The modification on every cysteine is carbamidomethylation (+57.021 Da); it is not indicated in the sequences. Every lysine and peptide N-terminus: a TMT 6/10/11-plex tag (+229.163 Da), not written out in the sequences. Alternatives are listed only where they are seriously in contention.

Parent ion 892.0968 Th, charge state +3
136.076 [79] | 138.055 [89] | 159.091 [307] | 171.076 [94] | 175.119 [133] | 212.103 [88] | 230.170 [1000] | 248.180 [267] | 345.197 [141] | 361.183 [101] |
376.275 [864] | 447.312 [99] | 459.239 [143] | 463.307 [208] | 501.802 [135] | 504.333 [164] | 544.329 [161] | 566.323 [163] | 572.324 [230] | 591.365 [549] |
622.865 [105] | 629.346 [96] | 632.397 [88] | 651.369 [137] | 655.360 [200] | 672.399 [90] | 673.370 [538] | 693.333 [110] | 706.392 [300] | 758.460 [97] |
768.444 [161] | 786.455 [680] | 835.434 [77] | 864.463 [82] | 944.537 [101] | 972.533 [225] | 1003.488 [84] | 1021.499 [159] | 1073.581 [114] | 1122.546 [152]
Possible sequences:
* DNLTLWTSDM(ox)QTEGEDSQK with an M+2 precursor (near certain, 98%)
Formula: C106[13C]8H180N26[15N]2O43S; Matched intensity: 75%; Backbone bonds with an ion: 14 of 18; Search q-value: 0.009; Protein: 14-3-3 protein epsilon (A0A977THL8); Location: 236-254; Stretches of unproven order: S8-Q11, E13-G14
Matched peaks: immonium W 159.091 | intact tag 230.170 | b1 345.197 | y1 376.275 | b2 459.239 | y2 504.333 | a3 544.329 | b3 572.324 | y3 591.365 | b4-H2O 655.360 | b4 673.370 | y4 706.392 | a5 758.460 | b5-H2O 768.444 | b5 786.455 | y5 835.434 | a6 944.537 | b6 972.533 | y7-H2O 1003.488 | y7 1021.499 | b7 1073.581 | y8 1122.546

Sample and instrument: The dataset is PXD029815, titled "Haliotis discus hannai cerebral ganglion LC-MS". The sample originates from Haliotis discus hannai. The enzyme used for digestion was trypsin. How were the spectra acquired? On LTQ FT, using HCD.